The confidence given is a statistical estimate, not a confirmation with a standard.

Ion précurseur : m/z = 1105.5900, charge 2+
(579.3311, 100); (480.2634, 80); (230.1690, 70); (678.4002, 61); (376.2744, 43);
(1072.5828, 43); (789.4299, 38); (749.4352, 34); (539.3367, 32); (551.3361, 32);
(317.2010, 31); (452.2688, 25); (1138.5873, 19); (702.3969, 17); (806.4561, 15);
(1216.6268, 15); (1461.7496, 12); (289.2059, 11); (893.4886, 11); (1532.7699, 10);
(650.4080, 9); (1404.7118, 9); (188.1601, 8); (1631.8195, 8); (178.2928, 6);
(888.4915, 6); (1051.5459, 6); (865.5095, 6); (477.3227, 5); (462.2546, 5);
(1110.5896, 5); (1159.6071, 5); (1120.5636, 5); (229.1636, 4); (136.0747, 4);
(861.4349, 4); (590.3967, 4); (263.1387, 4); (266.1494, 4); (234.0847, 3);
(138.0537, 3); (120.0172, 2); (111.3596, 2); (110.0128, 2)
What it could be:
#1 (tmt)-SYVVAGSTGSPSVSYYK(tmt) | confident
Molecular formula: C95[13C]8H158N20[15N]2O31 | Precursor mass error: -0.8 ppm | Backbone bonds with an ion: 15 of 16 | Protein: Phosphoinositide 3-kinase regulatory subunit 4 (Pik3r4, Q8VD65) | Location: 1276-1292 | Species: Mus musculus | Order not fixed by the main ion series: P11-S12
Assignments: y1 at 376.2744, y2 at 539.3367, y3 at 702.3969, y4 at 789.4299, y5 at 888.4915, y7 at 1072.5828, y8 at 1159.6071, y9 at 1216.6268, y11 at 1404.7118, y13 at 1532.7699, b1 at 317.2010, b2 at 480.2634, b3 at 579.3311, b4 at 678.4002, b5 at 749.4352, b6 at 806.4561, b7 at 893.4886, b10 at 1138.5873, b2-H2O at 462.2546, a1 at 289.2059, a2 at 452.2688, a3 at 551.3361, a4 at 650.4080, a10 at 1110.5896, internal YV at 263.1387, imm(Y) at 136.0747, whole tag at 230.1690

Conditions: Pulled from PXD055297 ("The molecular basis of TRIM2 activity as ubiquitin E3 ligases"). Species listed for the study: Homo sapiens and Mus musculus. Recorded for this sample: method: TMT isobaric labelling, high pH reversed-phase fractionation, nanoLC-MS/MS DDA; fraction: fraction 3. Protein digestion was performed with trypsin. Spectra were acquired by HCD fragmentation.